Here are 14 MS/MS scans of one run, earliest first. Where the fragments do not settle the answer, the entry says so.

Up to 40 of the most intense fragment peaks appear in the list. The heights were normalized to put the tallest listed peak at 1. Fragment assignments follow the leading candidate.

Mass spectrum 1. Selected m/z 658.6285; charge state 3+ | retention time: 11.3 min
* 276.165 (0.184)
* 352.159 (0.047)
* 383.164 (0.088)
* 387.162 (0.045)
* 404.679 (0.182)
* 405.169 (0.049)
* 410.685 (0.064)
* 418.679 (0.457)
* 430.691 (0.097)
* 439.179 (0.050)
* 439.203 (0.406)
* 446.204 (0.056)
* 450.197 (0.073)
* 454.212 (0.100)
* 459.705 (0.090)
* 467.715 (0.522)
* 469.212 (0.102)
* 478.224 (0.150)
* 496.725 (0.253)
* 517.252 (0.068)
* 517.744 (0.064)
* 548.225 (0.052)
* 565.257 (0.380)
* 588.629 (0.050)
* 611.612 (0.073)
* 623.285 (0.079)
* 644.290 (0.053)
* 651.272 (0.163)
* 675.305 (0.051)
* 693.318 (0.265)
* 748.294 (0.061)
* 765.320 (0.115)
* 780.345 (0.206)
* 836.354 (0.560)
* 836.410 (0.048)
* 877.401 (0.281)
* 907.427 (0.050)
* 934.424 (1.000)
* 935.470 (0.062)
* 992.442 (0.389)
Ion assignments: y7 693.318 | y8 +S 780.345 | y7-18 675.305
Candidate peptides:
1) HGSRHQQSADSSTDSGTGR via the M+3 peak | about even, 55%
Observed mass: 1972.864 Da (M+3 peak)

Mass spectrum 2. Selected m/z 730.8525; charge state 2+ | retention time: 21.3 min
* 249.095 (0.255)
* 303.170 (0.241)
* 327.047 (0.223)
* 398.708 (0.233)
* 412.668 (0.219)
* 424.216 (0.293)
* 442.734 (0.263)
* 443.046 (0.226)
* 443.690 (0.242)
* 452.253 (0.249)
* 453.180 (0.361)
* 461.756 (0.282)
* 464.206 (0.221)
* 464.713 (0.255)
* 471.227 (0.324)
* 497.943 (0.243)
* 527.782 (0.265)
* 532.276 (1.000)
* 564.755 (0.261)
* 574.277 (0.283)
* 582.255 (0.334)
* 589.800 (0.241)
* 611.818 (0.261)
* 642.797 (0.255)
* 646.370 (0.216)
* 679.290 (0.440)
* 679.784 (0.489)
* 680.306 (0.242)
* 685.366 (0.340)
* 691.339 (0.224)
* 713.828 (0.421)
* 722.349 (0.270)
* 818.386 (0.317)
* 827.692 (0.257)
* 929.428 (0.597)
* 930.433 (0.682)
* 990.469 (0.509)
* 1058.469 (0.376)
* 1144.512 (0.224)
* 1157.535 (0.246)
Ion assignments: y4 532.276 | y8 990.469 | b4 471.227 | b6 +LT 685.366 | b8 +ED 929.428 | b9 +E 1058.469 | b10 +V 1157.535 | b8 isotope 930.433
Candidate peptides:
1) RAGE(+57.02)LTEDEVER | less likely, 15%
2) (+57.02)-RAGELTEDEVER | less likely, 10%
The peaks do not settle the modification site.
Observed mass: 1459.690 Da

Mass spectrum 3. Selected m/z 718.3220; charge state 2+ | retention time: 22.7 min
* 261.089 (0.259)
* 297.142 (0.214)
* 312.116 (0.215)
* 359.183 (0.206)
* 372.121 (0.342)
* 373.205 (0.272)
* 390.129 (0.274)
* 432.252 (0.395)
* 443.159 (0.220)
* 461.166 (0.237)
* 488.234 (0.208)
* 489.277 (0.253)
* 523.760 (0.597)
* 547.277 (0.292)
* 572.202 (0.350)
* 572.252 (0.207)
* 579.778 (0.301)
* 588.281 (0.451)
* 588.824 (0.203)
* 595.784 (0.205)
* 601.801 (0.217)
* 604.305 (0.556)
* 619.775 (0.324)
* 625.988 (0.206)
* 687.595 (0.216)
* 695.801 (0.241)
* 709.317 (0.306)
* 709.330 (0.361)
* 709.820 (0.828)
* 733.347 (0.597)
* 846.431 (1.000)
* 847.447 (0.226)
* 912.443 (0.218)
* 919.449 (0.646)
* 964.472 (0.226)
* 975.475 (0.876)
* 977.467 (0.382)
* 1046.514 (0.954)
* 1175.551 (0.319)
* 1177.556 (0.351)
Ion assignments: y3 +E(+57.02)RK 489.277 | y4 +D 604.305 | y5 +E 733.347 | y6 +L 846.431 | y7 +E 975.475 | y7^2 488.234 | y8 +A 1046.514 | y8^2 523.760 | y9 +E 1175.551 | y9^2 588.281 | b2 +EM 261.089 | b3 +E 390.129 | b4 +A 461.166 | b3-18 372.121 | b4-18 443.159 | b5-18 572.202 | p-18^2 709.317
Candidate peptides:
1) EMEAELEDE(+57.02)RK | less likely, 35%
2) EMEAELED(+57.02)ERK | less likely, 30%
3) EMEAELE(+57.02)DERK | less likely, 5%
The peaks do not settle the modification site.
Observed mass: 1434.629 Da

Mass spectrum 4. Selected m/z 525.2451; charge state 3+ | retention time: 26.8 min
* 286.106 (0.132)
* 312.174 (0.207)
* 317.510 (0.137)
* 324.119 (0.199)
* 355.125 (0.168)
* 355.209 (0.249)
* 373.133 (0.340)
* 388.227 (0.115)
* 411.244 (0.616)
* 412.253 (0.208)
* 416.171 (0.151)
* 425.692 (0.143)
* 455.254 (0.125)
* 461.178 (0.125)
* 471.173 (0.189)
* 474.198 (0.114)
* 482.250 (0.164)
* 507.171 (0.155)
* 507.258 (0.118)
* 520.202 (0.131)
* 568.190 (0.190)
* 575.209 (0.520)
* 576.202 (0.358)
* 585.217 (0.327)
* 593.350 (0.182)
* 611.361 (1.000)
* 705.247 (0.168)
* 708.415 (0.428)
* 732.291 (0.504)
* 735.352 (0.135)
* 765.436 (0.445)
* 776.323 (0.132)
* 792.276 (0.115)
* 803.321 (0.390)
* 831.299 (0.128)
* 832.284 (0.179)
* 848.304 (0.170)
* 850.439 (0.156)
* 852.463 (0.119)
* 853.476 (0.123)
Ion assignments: y2 +HR 312.174 | y3 +V 411.244 | y5 +SI 611.361 | y6 +P 708.415 | y7 +G 765.436 | y8 +S 852.463 | y5-18 593.350 | y9-18^2 482.250 | b4-18 575.209 | b4-17 576.202 | b6-17 792.276 | b7-18 848.304
Candidate peptides:
1) (+57.02)-QEYDESGPSIVHR | about even, 55%
2) QE(+57.02)YDESGPSIVHR | less likely, 10%
3) QEYD(+57.02)ESGPSIVHR | less likely, 5%
The peaks do not settle the modification site.
Observed mass: 1572.713 Da

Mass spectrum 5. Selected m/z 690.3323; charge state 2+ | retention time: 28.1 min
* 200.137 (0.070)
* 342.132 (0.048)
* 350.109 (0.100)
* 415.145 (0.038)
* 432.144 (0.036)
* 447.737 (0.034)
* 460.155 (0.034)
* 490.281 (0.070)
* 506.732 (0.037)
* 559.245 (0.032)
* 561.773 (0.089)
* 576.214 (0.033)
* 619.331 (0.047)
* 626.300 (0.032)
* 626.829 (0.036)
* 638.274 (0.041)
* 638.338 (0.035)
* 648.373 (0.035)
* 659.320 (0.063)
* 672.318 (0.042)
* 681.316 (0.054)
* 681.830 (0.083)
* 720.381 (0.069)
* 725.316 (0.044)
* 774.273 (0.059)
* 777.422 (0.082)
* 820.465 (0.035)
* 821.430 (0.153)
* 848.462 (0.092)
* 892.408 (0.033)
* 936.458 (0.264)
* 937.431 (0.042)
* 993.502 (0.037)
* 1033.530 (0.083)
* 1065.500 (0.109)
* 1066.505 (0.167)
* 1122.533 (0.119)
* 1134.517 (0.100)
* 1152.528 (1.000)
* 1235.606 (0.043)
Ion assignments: y5 619.331 | y6 +T 720.381 | y7 +T 821.430 | y8 +D 936.458 | y9 +E 1065.500 | y10 +S 1152.528 | b5 559.245 | y10-18 1134.517 | a2 200.137 | p-17^2 681.830
Candidate peptides:
1) (+57.02)-GLSEDTTEETLK | more likely than not, 75%
Observed mass: 1378.650 Da

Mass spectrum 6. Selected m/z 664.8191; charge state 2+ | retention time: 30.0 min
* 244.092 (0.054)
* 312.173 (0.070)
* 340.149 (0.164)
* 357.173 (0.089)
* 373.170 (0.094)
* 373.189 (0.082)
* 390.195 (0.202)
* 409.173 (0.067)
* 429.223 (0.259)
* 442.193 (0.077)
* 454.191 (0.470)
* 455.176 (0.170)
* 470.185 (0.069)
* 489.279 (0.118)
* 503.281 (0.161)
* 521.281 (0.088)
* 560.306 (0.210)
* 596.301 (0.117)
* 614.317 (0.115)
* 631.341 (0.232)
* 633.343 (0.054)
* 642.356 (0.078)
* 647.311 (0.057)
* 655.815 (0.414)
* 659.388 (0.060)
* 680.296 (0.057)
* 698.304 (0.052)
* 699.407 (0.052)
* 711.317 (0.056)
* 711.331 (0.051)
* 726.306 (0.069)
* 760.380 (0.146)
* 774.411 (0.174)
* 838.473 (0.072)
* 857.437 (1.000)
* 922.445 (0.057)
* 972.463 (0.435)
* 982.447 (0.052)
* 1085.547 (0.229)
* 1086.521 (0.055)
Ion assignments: y3 +QDK 390.195 | y4 +L 503.281 | y5 +Q 631.341 | y6 +E 760.380 | y7 +P 857.437 | y7^2 429.223 | y8 +D 972.463 | y9 +I 1085.547 | b2 +QD 244.092 | b3 +I 357.173 | b6 +DPE 698.304 | y3-17 373.170 | y5-17 614.317 | b3-17 340.149 | b4-18 454.191 | b4-17 455.176 | b6-18 680.296 | p-18^2 655.815 | internal DPEQ 470.185 | internal PEQLQ 596.301 | internal PEQLQD 711.331
Candidate peptides:
1) QDIDPEQLQDK | almost certain, 99%
Theoretical neutral mass: 1327.6256 Da
Precursor error: -1.4 ppm
Cleavages seen: 7 of 10
Observed mass: 1327.624 Da

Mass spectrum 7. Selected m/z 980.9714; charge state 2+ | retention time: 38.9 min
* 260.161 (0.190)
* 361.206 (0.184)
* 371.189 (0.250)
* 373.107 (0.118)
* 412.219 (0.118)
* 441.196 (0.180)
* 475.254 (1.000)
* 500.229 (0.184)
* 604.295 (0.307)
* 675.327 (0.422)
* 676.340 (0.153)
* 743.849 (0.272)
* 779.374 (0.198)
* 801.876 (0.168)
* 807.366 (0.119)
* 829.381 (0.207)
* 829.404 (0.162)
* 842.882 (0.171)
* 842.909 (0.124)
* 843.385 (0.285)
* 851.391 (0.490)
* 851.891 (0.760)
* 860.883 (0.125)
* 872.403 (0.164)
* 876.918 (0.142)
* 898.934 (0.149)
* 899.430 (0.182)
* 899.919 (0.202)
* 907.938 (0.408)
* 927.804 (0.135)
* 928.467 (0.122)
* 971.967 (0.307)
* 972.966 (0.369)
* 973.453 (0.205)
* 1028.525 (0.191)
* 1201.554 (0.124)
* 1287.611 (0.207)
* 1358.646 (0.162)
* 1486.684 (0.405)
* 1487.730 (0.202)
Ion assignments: y2 +LQ 260.161 | y3 +T 361.206 | y4 +N 475.254 | y5 +E 604.295 | y6 +A 675.327 | b3 +LQE 371.189 | b4 +E 500.229 | b7 +MLQ 872.403 | b8 +R 1028.525 | b12 1486.684 | b12^2 743.849 | b14^2 +NT 851.391 | b15^2 +L 907.938 | y14-17^2 851.891 | b14-17^2 842.882 | b15-18^2 898.934 | b15-17^2 899.430 | p-18^2 971.967 | b14-17^2 isotope 843.385
Candidate peptides:
1) LQEEMLQREEAENTLQ | almost certain, 99%
Theoretical neutral mass: 1959.9208 Da
Precursor error: +3.8 ppm
Cleavages seen: 10 of 15
Observed mass: 1959.928 Da

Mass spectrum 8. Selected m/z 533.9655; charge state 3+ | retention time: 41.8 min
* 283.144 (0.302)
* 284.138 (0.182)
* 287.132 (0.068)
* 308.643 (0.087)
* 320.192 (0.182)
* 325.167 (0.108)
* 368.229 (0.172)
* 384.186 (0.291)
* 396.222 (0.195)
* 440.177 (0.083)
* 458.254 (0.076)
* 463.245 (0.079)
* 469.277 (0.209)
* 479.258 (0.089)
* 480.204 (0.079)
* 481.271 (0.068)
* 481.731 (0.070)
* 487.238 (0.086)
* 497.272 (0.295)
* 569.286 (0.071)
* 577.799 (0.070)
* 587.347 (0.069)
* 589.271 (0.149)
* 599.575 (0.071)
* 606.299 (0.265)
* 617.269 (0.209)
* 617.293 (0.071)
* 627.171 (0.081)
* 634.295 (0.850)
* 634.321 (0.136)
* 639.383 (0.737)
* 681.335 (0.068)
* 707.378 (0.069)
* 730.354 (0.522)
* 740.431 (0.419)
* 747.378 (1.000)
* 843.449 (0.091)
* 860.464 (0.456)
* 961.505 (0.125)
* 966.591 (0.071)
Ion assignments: y6 639.383 | y6^2 320.192 | y7 +T 740.431 | y9 +IL 966.591 | b4 634.295 | b5 +I 747.378 | b6 +L 860.464 | b7 +T 961.505 | b3-18 487.238 | b4-17 617.269 | b4-18^2 308.643 | b5-17 730.354 | b9-18^2 577.799 | a4 606.299 | internal TPNA 384.186 | internal PNAI 396.222
Candidate peptides:
1) (+57.02)-QRYEILTPNAIPK | less likely, 30%
Observed mass: 1598.875 Da

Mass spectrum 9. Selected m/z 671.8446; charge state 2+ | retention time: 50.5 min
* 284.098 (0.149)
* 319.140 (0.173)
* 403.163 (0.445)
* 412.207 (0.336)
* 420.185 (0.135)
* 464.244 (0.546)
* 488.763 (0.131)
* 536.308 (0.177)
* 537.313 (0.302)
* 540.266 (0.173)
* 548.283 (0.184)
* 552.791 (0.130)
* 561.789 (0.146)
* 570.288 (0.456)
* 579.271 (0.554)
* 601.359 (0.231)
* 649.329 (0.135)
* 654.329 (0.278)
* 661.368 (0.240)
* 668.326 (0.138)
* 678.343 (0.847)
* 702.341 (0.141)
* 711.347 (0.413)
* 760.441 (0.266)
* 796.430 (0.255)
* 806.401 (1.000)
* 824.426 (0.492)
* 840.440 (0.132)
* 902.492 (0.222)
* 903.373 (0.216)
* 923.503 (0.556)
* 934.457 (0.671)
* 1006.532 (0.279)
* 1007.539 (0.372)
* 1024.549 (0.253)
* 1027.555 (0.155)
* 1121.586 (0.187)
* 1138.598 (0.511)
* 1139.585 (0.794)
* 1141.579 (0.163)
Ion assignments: y2 +NW 319.140 | y3 +T 420.185 | y7 840.440 | b8 923.503 | b9 +T 1024.549 | b10 +N 1138.598 | y3-17 403.163 | y7-17^2 412.207 | b9-18 1006.532
Candidate peptides:
1) YPIEHGIITNW | more likely than not, 70%
Observed mass: 1341.675 Da

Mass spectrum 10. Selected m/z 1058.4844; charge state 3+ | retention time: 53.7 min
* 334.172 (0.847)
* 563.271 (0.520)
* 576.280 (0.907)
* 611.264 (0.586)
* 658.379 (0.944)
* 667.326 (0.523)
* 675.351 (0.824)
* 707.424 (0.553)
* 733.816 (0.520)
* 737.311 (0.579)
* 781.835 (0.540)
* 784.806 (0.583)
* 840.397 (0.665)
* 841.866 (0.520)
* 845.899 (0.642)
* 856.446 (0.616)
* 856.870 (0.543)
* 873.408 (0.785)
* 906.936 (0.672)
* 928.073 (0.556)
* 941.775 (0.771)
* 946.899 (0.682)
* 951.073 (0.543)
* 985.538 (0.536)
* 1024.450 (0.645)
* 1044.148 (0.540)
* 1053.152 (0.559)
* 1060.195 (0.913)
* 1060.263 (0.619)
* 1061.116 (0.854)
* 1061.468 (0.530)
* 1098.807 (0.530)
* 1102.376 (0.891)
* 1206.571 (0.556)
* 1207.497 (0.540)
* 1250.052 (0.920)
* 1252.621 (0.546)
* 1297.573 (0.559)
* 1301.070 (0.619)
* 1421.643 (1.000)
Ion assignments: nothing assigned
Candidate peptides: unidentified
Observed mass: 3172.431 Da

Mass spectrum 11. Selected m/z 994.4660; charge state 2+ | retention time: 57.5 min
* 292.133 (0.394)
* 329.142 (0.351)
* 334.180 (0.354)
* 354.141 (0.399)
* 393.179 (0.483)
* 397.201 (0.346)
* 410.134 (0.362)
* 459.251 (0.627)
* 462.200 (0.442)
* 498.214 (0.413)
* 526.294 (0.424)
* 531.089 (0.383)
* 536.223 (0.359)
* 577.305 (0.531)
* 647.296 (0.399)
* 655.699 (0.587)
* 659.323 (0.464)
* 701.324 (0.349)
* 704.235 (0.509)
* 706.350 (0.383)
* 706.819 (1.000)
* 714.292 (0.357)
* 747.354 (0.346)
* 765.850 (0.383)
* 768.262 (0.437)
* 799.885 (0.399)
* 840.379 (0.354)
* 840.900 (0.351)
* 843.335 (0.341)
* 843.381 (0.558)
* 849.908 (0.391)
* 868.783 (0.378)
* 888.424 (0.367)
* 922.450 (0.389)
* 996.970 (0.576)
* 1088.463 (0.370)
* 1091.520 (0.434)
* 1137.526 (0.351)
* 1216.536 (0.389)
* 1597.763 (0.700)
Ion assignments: y4 459.251 | y6 +AE 659.323 | b10 1088.463 | b11 +Q 1216.536 | y3-17 329.142 | b5-18 498.214 | b7-18 714.292
Candidate peptides:
1) LDGETTDLQDQIAELQAQ | about even, 60%
Observed mass: 1986.917 Da

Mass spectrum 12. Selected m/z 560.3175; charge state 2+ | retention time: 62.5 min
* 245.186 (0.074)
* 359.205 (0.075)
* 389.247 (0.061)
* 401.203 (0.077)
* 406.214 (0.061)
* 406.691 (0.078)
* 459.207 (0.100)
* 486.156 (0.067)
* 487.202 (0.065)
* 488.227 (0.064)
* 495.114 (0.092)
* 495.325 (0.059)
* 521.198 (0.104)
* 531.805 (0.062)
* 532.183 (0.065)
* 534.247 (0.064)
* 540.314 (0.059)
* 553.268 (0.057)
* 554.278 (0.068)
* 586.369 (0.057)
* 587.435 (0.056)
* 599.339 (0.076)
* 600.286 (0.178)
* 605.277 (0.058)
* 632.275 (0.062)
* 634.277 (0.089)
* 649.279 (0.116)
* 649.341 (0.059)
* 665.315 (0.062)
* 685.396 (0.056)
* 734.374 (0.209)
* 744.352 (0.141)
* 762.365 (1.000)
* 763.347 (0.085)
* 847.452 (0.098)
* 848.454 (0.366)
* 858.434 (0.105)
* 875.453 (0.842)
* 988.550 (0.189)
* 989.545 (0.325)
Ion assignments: y2 +LL 245.186 | b4 534.247 | b5 +D 649.279 | b6 +L 762.365 | b7 +L 875.453 | b8 +L 988.550 | b6-18 744.352 | b7-17 858.434 | a6 734.374 | a7 847.452 | internal EEDL 487.202
Candidate peptides:
1) KFEEDLLLL | almost certain, 98%
Theoretical neutral mass: 1118.6223 Da
Precursor error: -1.7 ppm
Cleavages seen: 5 of 8
Observed mass: 1118.620 Da

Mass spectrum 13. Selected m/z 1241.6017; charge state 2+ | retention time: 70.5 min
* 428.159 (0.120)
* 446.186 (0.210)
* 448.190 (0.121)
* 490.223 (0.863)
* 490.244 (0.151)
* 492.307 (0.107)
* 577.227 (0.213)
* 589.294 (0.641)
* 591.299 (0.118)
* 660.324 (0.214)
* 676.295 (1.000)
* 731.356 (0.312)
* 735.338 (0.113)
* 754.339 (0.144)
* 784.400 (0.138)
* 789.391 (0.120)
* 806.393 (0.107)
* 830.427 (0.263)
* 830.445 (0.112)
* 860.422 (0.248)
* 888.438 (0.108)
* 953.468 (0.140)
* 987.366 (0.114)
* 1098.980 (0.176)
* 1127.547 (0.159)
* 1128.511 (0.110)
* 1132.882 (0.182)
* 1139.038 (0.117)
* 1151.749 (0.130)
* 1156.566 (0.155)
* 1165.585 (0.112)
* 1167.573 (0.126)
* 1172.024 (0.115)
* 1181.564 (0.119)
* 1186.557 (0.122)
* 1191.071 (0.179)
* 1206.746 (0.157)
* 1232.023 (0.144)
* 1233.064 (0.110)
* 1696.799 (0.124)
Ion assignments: y4 490.223 | y5 +V 589.294 | y6 +A 660.324 | y7 +A 731.356 | y8 +V 830.445 | y18^2 953.468 | b4 446.186 | b5 +M 577.227 | b6 +V 676.295 | b7 +L 789.391 | b8 +A 860.422 | p-17^2 1233.064
Candidate peptides:
1) (+57.02)-TASEMVLADDNFSTIVAAVEEGR | about even, 40%
Observed mass: 2481.189 Da

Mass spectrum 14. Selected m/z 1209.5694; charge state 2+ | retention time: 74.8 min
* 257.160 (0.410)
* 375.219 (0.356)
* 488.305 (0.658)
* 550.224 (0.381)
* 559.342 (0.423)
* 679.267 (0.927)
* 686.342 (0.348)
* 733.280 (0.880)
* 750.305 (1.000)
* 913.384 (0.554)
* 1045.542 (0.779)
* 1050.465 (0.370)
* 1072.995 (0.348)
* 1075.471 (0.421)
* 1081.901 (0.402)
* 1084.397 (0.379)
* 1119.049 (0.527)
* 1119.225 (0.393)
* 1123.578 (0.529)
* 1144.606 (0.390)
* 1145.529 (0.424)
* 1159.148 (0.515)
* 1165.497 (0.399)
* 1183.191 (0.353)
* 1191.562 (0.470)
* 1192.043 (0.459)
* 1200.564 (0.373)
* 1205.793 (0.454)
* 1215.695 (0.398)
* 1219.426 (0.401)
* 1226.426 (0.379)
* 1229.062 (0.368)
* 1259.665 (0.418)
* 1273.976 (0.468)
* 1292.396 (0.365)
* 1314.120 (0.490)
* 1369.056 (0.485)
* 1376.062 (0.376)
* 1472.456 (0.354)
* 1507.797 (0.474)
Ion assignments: y3 +IDK 375.219 | y4 +I 488.305 | y5 +A 559.342 | y9 1045.542 | y10 +V 1144.606 | b4 550.224 | b5 +E 679.267 | b6 +A 750.305 | b6-17 733.280 | p-18^2 1200.564
Candidate peptides:
1) (+57.02)-YTNNEAYFDVVEEIDAIIDK | about even, 40%
Observed mass: 2417.124 Da

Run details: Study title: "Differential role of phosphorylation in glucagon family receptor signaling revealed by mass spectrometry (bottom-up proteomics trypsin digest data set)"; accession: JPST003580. The sample comes from Homo sapiens. Experimental condition: strain: FreeStyle 293-F; material: cells; treatment: vehicle (DMSO); time: 10 min. enzyme=trypsin.